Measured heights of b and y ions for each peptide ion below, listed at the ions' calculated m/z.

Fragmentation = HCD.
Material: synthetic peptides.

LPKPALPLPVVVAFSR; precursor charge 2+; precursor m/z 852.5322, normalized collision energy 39
1493.920;10% "y14+" | 1365.825;79% "y13+" | 1268.772;11% "y12+" |
1197.735;9% "y11+" | 1084.651;100% "y10+" | 987.599;5% "y9+" |
874.515;27% "y8+" | 777.462;3% "y7+" | 747.464;1% "y14++" |
678.393;5% "y6+" | 620.413;12% "b6+" | 579.325;3% "y5+" |
507.329;6% "b5+" | 480.257;4% "y4+" | 437.761;3% "y8++" |
436.292;2% "b4+" | 409.219;2% "y3+" | 339.239;13% "b3+" |
262.151;3% "y2+" | 211.144;18% "b2+" | 175.119;8% "y1+"

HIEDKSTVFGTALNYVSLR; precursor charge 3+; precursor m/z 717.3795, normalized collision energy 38
1339.737;5% "y12+" | 1240.668;52% "y11+" | 1093.600;85% "y10+" |
1036.579;25% "y9+" | 935.531;52% "y8+" | 910.463;7% "b8+" |
888.452;2% "b16++" | 864.494;76% "y7+" | 811.394;8% "b7+" |
751.410;100% "y6+" | 710.347;8% "b6+" | 637.367;47% "y5+" |
623.315;22% "b5+" | 547.304;2% "y10++" | 495.220;44% "b4+" |
474.303;40% "y4+" | 455.735;2% "b8++" | 406.201;9% "b7++" |
380.193;18% "b3+" | 375.235;36% "y3+" | 288.203;10% "y2+" |
251.150;98% "b2+" | 175.119;57% "y1+"

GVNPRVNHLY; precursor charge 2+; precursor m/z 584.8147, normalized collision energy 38
1012.532;8% "y8+" | 898.489;14% "y7+" | 874.464;54% "b8+" |
801.437;1% "y6+" | 737.405;100% "b7+" | 645.336;1% "y5+" |
623.362;4% "b6+" | 546.267;1% "y4+" | 524.294;7% "b5+" |
506.770;1% "y8++" | 494.278;2% "b9++" | 449.748;1% "y7++" |
437.736;30% "b8++" | 432.224;5% "y3+" | 369.206;1% "b7++" |
295.165;9% "y2+" | 271.140;5% "b3+" | 182.081;12% "y1+" |
157.097;12% "b2+" | 136.074;7% "immonium Y"

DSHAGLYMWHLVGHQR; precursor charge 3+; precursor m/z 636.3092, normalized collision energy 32
1061.451;19% "b9+" | 1032.549;21% "y8+" | 875.372;22% "b8+" |
846.469;55% "y7+" | 784.401;51% "y13++" | 748.883;36% "y12++" |
744.331;19% "b7+" | 720.372;7% "y11++" | 709.410;84% "y6+" |
663.830;13% "y10++" | 656.301;6% "b11++" | 599.759;26% "b10++" |
596.326;100% "y5+" | 582.298;11% "y9++" | 581.268;18% "b6+" |
516.778;10% "y8++" | 497.258;61% "y4+" | 468.184;6% "b5+" |
440.236;10% "y3+" | 423.738;28% "y7++" | 411.162;22% "b4+" |
355.209;5% "y6++" | 340.125;45% "b3+" | 303.178;6% "y2+" |
203.066;4% "b2+" | 175.119;25% "y1+"

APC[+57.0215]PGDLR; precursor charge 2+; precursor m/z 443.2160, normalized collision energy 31
814.388;4% "y7+" | 717.335;38% "y6+" | 598.229;2% "b6+" |
557.304;100% "y5+" | 460.251;8% "y4+" | 426.181;2% "b4+" |
407.697;20% "y7++" | 403.230;2% "y3+" | 359.171;8% "y6++" |
329.128;21% "b3+" | 288.203;68% "y2+" | 279.156;8% "y5++" |
175.119;12% "y1+" | 169.097;16% "b2+"

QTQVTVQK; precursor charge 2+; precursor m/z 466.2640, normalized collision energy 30
785.415;21% "b7+" | 657.357;77% "b6+" | 558.288;100% "b5+" |
374.240;3% "y3+" | 275.171;15% "y2+" | 147.113;57% "y1+"

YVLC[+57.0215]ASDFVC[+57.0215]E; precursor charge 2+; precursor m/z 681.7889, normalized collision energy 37
956.418;5% "b8+" | 809.350;9% "b7+" | 536.254;4% "b4+" |
376.223;10% "b3+" | 308.091;100% "y2+" | 263.139;34% "b2+" |
148.060;30% "y1+"

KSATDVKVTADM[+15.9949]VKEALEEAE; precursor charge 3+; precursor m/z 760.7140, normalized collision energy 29
1076.520;11% "y20++" | 1067.041;10% "b20++" | 1031.522;35% "b19++" |
1017.510;9% "y9+" | 967.001;21% "b18++" | 918.441;10% "y8+" |
902.480;27% "b17++" | 889.448;7% "y16++" | 845.938;24% "b16++" |
829.478;11% "b8+" | 810.419;15% "b15++" | 745.898;9% "b14++" |
730.409;18% "b7+" | 681.850;13% "b13++" | 632.316;11% "b12++" |
602.314;26% "b6+" | 558.798;16% "b11++" | 503.246;20% "b5+" |
415.243;4% "b8++" | 388.219;4% "b4+" | 348.140;6% "y3+" |
287.171;7% "b3+" | 219.098;75% "y2+" | 216.134;7% "b2+" |
148.060;100% "y1+"

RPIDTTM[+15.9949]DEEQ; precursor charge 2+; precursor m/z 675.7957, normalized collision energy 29
1204.515;56% "b10+" | 1075.472;47% "b9+" | 946.430;30% "b8+" |
869.319;1% "y7+" | 831.403;30% "b7+" | 768.272;1% "y6+" |
684.367;19% "b6+" | 667.224;1% "y5+" | 602.761;11% "b10++" |
583.320;10% "b5+" | 538.240;22% "b9++" | 520.189;2% "y4+" |
482.272;17% "b4+" | 473.719;26% "b8++" | 416.205;2% "b7++" |
405.162;2% "y3+" | 367.245;18% "b3+" | 342.687;1% "b6++" |
276.119;17% "y2+" | 254.161;7% "b2+" | 147.076;100% "y1+"

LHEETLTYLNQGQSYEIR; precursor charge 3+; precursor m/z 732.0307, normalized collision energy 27
1214.605;8% "b10+" | 1207.607;6% "y10+" | 1100.562;23% "b9+" |
1094.522;38% "y9+" | 987.478;53% "b8+" | 980.480;27% "y8+" |
852.421;100% "y7+" | 824.415;36% "b7+" | 795.400;18% "y6+" |
723.367;21% "b6+" | 671.836;15% "b11++" | 667.341;41% "y5+" |
610.283;8% "b5+" | 607.806;9% "b10++" | 580.309;16% "y4+" |
550.785;6% "b9++" | 547.765;5% "y9++" | 509.235;5% "b4+" |
494.243;9% "b8++" | 490.743;7% "y8++" | 417.246;12% "y3+" |
380.193;6% "b3+" | 288.203;18% "y2+" | 251.150;14% "b2+" |
175.119;11% "y1+"

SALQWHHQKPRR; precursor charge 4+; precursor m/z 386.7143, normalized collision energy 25
821.485;1% "y6+" | 685.365;1% "b11++" | 684.426;1% "y5+" |
636.845;14% "y9++" | 607.315;1% "b10++" | 572.815;47% "y8++" |
556.368;1% "y4+" | 486.273;30% "y11+++" | 479.776;18% "y7++" |
462.594;100% "y10+++" | 457.246;3% "b11+++" | 428.273;2% "y3+" |
424.899;12% "y9+++" | 411.246;16% "y6++" | 382.213;13% "y8+++" |
342.717;3% "y5++" | 320.186;3% "y7+++" | 278.688;1% "y4++" |
274.500;1% "y6+++" | 272.160;1% "b3+" | 214.640;1% "y3++" |
175.119;3% "y1+" | 159.076;14% "b2+"